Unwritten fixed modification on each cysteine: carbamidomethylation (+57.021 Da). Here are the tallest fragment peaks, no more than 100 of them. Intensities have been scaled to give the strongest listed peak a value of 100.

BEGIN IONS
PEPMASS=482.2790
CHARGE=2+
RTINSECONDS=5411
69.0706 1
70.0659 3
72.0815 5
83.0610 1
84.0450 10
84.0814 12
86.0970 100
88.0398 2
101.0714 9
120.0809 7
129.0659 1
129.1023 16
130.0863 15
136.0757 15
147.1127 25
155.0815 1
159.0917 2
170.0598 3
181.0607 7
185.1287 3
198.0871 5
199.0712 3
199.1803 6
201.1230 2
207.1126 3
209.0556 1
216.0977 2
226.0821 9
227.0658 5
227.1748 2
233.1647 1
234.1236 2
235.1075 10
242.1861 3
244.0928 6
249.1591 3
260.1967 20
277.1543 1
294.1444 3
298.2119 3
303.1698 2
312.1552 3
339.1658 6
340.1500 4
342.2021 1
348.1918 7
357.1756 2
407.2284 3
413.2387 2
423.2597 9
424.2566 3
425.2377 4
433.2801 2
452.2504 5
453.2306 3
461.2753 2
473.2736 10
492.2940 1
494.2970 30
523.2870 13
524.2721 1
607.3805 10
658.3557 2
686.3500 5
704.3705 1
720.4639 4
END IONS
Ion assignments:
Imm-Q-NH3: 84.0450
Imm-K-NH3: 84.0814
Imm-L/I: 86.0970
Imm-D: 88.0398
a(1): 101.0714
y(1)-H2O: 129.1023
y(1)-NH3: 130.0863
Imm-Y: 136.0757
y(1): 147.1127
internal-IA: 185.1287
internal-LI-CO: 199.1803
internal-AY-CO: 207.1126
a(2): 216.0977
b(2)-H2O: 226.0821
b(2)-NH3: 227.0658
internal-LI: 227.1748
internal-AY: 235.1075
y(2)-H2O: 242.1861
b(2): 244.0928
internal-YL-CO: 249.1591
y(2): 260.1967
internal-YL: 277.1543
internal-LIA: 298.2119
b(3)-H2O: 339.1658
b(3)-NH3: 340.1500
internal-DLI: 342.2021
internal-IAY: 348.1918
b(3): 357.1756
internal-DLIA: 413.2387
y(3): 423.2597
b(4)-H2O: 452.2504
b(4)-NH3: 453.2306
internal-LIAY: 461.2753
prec-H2O++: 473.2736
y(4): 494.2970
b(5)-H2O: 523.2870
b(5)-NH3: 524.2721
y(5): 607.3805
b(6)-H2O: 686.3500
y(6): 720.4639
Potential peptides:
1. QDLIAYLK, confident
Mods: none
Calculated monoisotopic mass: 962.5437 Da
Mass error: -0.2 ppm
Intensity explained: 85%
Bonds covered: 6 of 7
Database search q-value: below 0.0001
Species: Dicentrarchus labrax
Measured neutral mass: 962.543 Da

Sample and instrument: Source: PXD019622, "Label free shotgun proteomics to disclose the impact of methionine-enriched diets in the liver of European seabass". The sample was sourced from Dicentrarchus labrax. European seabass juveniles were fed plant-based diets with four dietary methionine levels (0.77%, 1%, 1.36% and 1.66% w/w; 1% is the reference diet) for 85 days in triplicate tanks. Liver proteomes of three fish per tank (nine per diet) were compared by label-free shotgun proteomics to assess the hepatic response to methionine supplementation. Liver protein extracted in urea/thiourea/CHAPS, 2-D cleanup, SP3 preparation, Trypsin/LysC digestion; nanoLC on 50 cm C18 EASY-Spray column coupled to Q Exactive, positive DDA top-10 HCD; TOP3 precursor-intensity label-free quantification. Sample details: material: liver; time: 85 days of feeding. The peptides come from proteins digested with trypsin. Instrument | Q Exactive.